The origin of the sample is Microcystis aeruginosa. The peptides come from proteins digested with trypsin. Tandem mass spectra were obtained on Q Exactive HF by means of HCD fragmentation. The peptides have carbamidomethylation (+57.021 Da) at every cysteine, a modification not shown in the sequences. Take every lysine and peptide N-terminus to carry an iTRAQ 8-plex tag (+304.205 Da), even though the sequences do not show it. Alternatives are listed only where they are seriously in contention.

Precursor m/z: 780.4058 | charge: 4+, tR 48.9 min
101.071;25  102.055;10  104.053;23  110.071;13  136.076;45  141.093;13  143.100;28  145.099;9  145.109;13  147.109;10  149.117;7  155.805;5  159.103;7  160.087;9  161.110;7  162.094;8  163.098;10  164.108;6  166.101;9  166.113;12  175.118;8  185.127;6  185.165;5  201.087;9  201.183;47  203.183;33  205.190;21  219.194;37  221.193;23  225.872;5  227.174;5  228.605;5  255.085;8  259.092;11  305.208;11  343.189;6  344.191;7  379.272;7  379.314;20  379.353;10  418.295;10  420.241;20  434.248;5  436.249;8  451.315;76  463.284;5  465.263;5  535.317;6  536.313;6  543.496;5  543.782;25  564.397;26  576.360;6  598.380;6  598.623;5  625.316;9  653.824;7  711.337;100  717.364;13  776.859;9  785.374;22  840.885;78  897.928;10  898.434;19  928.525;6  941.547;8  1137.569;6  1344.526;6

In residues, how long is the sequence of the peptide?
Number of residues: 22.

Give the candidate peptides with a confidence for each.
MVHN[+0.9840]GIEYGDMQLIAEAYDVLK - 0.95

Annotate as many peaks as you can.
Imm-Q 101.071; Imm-E 102.055; Imm-M 104.053; Imm-H 110.071; Imm-Y 136.076; IA internal 185.127; AE internal 201.087; LI internal 227.174; b1 436.249; y1 451.315; b2 535.317; b7++ 543.782; y2 564.397; b8++ 625.316; b9++ 653.824; b10++ 711.337; b11++ 776.859; b12++ 840.885; y5 941.547

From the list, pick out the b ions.
b1, b2, b7, b8, b9, b10, b11 and b12.